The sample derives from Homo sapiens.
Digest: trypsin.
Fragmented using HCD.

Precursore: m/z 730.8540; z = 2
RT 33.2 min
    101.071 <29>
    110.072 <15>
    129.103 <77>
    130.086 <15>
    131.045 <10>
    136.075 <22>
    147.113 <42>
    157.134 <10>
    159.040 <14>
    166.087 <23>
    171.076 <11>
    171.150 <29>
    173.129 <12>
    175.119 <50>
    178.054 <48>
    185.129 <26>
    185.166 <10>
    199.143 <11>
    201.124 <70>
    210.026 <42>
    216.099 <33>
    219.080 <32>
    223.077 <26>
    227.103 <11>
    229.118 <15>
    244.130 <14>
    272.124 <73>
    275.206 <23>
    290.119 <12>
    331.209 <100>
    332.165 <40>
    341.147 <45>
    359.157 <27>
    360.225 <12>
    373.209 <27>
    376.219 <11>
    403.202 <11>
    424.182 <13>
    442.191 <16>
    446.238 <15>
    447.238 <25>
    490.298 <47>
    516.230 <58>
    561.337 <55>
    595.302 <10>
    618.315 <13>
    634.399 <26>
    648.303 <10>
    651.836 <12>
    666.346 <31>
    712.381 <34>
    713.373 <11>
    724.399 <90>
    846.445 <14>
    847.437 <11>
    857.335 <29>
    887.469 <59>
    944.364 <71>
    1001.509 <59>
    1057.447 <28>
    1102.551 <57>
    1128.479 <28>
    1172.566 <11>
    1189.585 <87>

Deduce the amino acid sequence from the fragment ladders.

Precursor m/z = 730.8540, charge = 2+, neutral mass = 1459.693 Da.

Starting from water plus a proton (19.018), the y series reads from the C-terminus:
y1 147.113: +128.095 = K
y2 275.206: +128.093 = K
y4 490.298: +215.092 = a gap that may be N + T, or Q + S (this step gives no order)
y5 561.337: +71.039 = A
y6 724.399: +163.062 = Y
y7 887.469: +163.070 = Y
y8 1001.509: +114.040 = N
y9 1102.551: +101.042 = T
y10 1189.585: +87.034 = S
From the end of the y ladder to the whole peptide (MH+): 271.12 = a gap that may be D + R (this step gives no order)

b ladder (N-terminus first), start = proton (1.007):
b1 159.040: +158.033 = D with the terminal +43.01
b2 272.124: +113.084 = L/I
b3 359.157: +87.033 = S

Partial sequence: [Carbamyl]-DLSTNYYA(215.092 Da)KK. L is written for L/I.

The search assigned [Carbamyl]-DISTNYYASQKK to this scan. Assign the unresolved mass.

The gap of 215.092 is SQ, calculated 215.091.
Total: 1459.694 Da calculated, 1459.693 Da from the precursor.

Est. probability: 99%
Fragment annotation:
ion	m/z
y1	147.11
y2	275.21
y4	490.30
y5	561.34
y6	724.40
y7	887.47
y8	1001.51
y9	1102.55
y10	1189.59
y10^2	595.30
y11^2	651.84
b1	159.04
b2	272.12
b3	359.16
y1-18	129.10
y1-17	130.09
y10-17	1172.57
b3-18	341.15
b4-18	442.19
a1	131.05
a2	244.13
Q immonium	101.07
Y immonium	136.08